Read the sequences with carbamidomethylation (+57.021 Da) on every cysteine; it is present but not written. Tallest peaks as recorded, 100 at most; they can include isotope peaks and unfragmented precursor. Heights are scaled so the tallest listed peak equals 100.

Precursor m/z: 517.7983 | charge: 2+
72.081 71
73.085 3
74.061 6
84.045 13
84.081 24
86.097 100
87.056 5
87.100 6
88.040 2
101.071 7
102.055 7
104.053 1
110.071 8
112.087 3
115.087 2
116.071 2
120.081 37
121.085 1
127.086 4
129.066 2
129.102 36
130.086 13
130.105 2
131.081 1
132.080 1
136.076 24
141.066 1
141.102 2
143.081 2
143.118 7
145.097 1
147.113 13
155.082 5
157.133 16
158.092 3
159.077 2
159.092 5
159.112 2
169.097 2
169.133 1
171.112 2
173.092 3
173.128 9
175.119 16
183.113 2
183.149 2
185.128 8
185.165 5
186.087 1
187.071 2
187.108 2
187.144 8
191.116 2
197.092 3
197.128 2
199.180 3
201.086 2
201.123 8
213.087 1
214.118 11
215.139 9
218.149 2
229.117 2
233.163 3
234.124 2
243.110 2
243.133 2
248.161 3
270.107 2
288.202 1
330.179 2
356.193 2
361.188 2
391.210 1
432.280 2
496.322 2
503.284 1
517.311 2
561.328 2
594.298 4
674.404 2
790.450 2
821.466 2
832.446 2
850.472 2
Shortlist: {"VNFIELATK": "firm, 98%"}
Mods: none; Theoretical neutral mass: 1033.5808 Da; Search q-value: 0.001
Peak assignments:
immonium L/I 86.10
immonium V 72.08
immonium F 120.08
y1-H2O 129.10
immonium K-NH3 84.08
internal LA-CO 157.13
immonium E-H2O 84.05
y1-NH3 130.09
y1 147.11
b2 214.12
internal IE-CO 215.14
internal LA 185.13
immonium E 102.06
immonium L/I isotope 87.10
immonium T 74.06
immonium N 87.06
internal AT-H2O 155.08
internal AT 173.09
y2 248.16
immonium V isotope 73.09
b2-NH3 197.09
b3 361.19
internal IE 243.13
y6 674.40
y7 821.47
y5 561.33
y1-H2O isotope 130.11
y4 432.28
internal FIEL 503.28
internal AT-CO 145.10
immonium F isotope 121.09

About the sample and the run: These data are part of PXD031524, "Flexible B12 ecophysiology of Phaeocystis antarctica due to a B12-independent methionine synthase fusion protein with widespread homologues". organism=Phaeocystis antarctica. enzyme=trypsin. Acquisition was done on Q Exactive.